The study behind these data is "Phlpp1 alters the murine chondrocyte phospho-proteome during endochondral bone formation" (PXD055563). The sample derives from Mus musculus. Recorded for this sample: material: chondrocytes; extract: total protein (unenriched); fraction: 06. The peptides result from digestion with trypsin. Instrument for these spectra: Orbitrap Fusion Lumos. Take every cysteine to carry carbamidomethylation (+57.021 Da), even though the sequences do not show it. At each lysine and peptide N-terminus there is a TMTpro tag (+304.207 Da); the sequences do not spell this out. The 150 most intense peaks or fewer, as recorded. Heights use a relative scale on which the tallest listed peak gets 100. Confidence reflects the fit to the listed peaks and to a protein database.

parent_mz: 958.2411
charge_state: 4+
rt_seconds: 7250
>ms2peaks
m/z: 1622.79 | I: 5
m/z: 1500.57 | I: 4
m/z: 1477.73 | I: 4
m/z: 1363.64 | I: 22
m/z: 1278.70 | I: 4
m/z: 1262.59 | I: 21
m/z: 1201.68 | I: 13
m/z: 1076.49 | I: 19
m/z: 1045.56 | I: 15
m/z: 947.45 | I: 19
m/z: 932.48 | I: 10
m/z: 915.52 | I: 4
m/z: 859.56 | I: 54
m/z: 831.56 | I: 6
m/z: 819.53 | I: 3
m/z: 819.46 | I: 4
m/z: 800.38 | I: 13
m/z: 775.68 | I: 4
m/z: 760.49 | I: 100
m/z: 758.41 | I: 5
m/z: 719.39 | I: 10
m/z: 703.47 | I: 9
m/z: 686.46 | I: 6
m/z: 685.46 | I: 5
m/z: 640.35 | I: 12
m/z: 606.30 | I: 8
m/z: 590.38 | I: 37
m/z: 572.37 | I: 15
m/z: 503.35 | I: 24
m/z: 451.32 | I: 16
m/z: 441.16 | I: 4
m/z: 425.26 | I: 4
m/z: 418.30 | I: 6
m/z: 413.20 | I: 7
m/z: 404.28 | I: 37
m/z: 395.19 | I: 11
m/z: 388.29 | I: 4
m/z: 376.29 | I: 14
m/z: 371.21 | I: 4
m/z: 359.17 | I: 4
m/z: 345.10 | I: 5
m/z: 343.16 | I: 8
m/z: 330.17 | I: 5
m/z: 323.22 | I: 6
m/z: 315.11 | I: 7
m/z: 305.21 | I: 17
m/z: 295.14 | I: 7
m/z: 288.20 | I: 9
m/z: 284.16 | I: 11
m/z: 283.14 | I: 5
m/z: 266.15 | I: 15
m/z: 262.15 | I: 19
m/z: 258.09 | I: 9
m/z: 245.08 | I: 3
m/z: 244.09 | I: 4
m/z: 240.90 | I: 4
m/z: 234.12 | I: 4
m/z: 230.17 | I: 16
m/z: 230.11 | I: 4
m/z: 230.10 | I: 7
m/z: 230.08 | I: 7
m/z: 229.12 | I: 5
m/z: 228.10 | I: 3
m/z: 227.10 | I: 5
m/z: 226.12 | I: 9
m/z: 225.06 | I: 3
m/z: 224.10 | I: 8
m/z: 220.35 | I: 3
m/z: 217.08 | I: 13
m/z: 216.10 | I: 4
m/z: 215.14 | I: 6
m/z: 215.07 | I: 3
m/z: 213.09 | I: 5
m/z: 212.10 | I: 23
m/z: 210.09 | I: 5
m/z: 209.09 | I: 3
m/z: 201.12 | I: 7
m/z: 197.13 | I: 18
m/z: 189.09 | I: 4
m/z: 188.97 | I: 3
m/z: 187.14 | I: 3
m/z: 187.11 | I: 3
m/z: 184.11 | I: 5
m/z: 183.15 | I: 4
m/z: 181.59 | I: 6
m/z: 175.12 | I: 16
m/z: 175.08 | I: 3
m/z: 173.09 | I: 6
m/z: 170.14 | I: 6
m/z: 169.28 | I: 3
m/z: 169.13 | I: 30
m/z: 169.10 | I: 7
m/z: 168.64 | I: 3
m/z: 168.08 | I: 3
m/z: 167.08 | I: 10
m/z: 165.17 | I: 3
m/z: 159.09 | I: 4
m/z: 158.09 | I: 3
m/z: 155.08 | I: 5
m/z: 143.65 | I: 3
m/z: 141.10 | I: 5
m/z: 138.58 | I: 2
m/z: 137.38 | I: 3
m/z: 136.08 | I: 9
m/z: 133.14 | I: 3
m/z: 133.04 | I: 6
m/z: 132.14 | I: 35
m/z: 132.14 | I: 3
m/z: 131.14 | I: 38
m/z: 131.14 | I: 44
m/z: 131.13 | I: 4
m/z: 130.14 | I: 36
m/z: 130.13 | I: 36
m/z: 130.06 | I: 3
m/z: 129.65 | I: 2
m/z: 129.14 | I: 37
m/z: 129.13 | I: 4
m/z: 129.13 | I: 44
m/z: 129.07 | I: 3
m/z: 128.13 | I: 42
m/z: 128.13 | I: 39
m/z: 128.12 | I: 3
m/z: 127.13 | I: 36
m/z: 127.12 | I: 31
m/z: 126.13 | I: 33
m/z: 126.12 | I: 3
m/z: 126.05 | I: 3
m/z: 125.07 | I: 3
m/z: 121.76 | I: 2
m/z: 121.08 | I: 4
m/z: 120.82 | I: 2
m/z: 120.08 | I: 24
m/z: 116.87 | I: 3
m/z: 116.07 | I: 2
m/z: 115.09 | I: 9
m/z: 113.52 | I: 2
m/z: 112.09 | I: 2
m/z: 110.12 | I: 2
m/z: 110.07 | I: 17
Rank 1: VVSIGVPVSELLDDPCGPAGSLTSVEFCGGTHLR - strong, 90%
Mods: only the fixed ones; Molecular formula: C160[13C]7H270N42[15N]2O54S2; Matched intensity: 75%; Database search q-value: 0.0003; Source protein: Alanine--tRNA ligase, cytoplasmic (Aars1, Q8BGQ7); Protein positions: 696-729; Protein's organism: Mus musculus; Neutral mass: 3828.935 Da; Stretches of unproven order: P7-L22, S24-V25, G29-T31
What each peak is: 110.07 = Imm-H | 112.09 = Imm-R-NH3 | 120.08 = Imm-F | 121.08 = Imm-F isotope | 126.12 = tag reporter | 126.13 = tag reporter | 127.12 = tag reporter | 127.13 = tag reporter | 128.12 = tag reporter | 128.13 = tag reporter | 128.13 = tag reporter | 129.07 = internal-AG | 129.13 = tag reporter | 129.13 = tag reporter | 129.14 = tag reporter | 130.13 = tag reporter | 130.14 = tag reporter | 131.13 = tag reporter | 131.14 = tag reporter | 131.14 = tag reporter | 132.14 = tag reporter | 132.14 = tag reporter | 133.04 = Imm-C(cam) | 133.14 = tag reporter | 141.10 = internal-PA-CO | 155.08 = internal-GP | 158.09 = y1-NH3 | 169.10 = internal-PA | 169.13 = internal-VP-CO | 170.14 = internal-VP-CO isotope | 175.12 = y1 | 187.11 = internal-VS | 187.14 = internal-LT-CO | 189.09 = internal-TS | 197.13 = internal-VP | 201.12 = internal-SI | 213.09 = internal-DP | 215.14 = internal-LT | 216.10 = internal-AGS | 217.08 = internal-SE | 226.12 = internal-GPA | 229.12 = internal-LD | 230.10 = internal-PC-CO | 258.09 = internal-PC | 266.15 = internal-PVS-H2O | 283.14 = internal-GPAG | 284.16 = internal-PVS | 288.20 = y2 | 305.21 = whole tag | 315.11 = internal-PCG | 330.17 = internal-SEL | 376.29 = a1 | 404.28 = b1 | 413.20 = internal-PVSE | 425.26 = y3 | 503.35 = b2 | 572.37 = b3-H2O | 590.38 = b3 | 640.35 = y6 | 685.46 = b4-H2O | 703.47 = b4 | 760.49 = b5 | 800.38 = y7 | 831.56 = a6 | 859.56 = b6 | 947.45 = y8 | 1076.49 = y9 | 1262.59 = y11 | 1363.64 = y12